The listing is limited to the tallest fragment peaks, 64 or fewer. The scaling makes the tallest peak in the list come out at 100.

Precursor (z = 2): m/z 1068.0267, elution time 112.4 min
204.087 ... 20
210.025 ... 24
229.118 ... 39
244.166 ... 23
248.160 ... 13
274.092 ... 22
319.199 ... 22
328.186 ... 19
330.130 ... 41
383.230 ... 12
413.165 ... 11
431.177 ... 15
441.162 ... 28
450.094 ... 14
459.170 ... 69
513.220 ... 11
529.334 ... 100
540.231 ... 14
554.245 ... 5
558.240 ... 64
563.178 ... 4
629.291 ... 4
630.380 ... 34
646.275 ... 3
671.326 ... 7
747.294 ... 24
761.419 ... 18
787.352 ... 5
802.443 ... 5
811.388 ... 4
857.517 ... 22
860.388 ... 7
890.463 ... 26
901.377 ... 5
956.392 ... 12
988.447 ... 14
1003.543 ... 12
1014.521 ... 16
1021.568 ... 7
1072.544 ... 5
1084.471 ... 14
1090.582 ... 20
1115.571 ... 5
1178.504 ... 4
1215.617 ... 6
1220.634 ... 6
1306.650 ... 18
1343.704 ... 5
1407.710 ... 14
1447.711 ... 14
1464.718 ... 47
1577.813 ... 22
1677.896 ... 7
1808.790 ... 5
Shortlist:
* N(+0.98)DVEVIGTSESLEMTPLATK (confidence 98%)
PTMs: deamidation on N1 | Calculated mass: 2134.0351 Da | Bonds covered: 14 of 19 | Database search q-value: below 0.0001 | Organism: Salmo salar | Residues whose order the peaks leave open: N1-V3, S9-E10, P16-L17, T19-K20
Matched peaks:
internal-VE 229.118
y2 248.160
y3 319.199
internal-VEV 328.186
b3 330.130
internal-TPLA 383.230
a4 431.177
b4-H2O 441.162
b4 459.170
y5 529.334
b5-H2O 540.231
b5 558.240
y6 630.380
b6 671.326
y7 761.419
b8-H2O 811.388
y8 890.463
y9 1003.543
y10 1090.582
y12 1306.650
y13 1407.710
y14-NH3 1447.711
y14 1464.718
y15 1577.813

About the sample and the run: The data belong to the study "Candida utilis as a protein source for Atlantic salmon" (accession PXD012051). This sample is of Salmo salar origin. Sample details: material: blood plasma. Protease for the digest: trypsin. Analysis was carried out on Q Exactive.